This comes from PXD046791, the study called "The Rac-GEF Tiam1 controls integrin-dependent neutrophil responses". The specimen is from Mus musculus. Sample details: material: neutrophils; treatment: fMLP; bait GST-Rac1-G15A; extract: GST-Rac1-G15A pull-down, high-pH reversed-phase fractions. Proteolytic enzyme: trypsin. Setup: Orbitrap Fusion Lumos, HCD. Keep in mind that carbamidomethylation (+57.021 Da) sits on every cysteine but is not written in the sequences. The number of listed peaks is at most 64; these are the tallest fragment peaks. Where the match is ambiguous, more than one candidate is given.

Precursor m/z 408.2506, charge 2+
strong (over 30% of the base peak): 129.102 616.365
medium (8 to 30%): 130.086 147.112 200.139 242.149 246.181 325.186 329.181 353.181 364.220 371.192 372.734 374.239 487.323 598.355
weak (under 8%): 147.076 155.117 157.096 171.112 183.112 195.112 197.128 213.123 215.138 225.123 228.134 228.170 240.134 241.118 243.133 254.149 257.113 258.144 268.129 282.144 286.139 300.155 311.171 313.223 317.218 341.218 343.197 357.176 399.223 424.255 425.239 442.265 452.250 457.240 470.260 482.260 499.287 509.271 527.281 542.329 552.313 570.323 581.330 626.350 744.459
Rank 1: AKEIGAVK (very strong, 99%)
Modifications: none; Molecular formula: C36H66N10O11; Calculated monoisotopic mass: 814.4913 Da; Precursor error: -5.6 ppm; Matched intensity: 85%; Protein: Ras-related C3 botulinum toxin substrate 1 (Rac1, P63001); Residues: 146-153; Neutral mass: 814.487 Da; Termini: one end was not made by the enzyme; Order taken from the database: none
Assigned peaks: y1-H2O 129.102 | y1-NH3 130.086 | y1 147.112 | internal-IG 171.112 | b2-NH3 183.112 | b2 200.139 | b4-NH3^2 213.123 | internal-EI-CO 215.138 | internal-EI-H2O 225.123 | internal-GAV 228.134 | y2-H2O 228.170 | internal-KE-H2O 240.134 | internal-IGA 242.149 | internal-EI 243.133 | y2 246.181 | internal-KE 258.144 | internal-EIG-H2O 282.144 | internal-EIG 300.155 | b3-H2O 311.171 | y3 317.218 | b3 329.181 | internal-IGAV 341.218 | y7-NH3^2 364.220 | internal-EIGA 371.192 | y7^2 372.734 | y4 374.239 | b4-H2O 424.255 | b4-NH3 425.239 | b4 442.265 | b5-NH3 482.260 | y5 487.323 | b5 499.287 | a6 542.329 | b6-H2O 552.313 | b6 570.323 | y6-H2O 598.355 | y6 616.365 | y7 744.459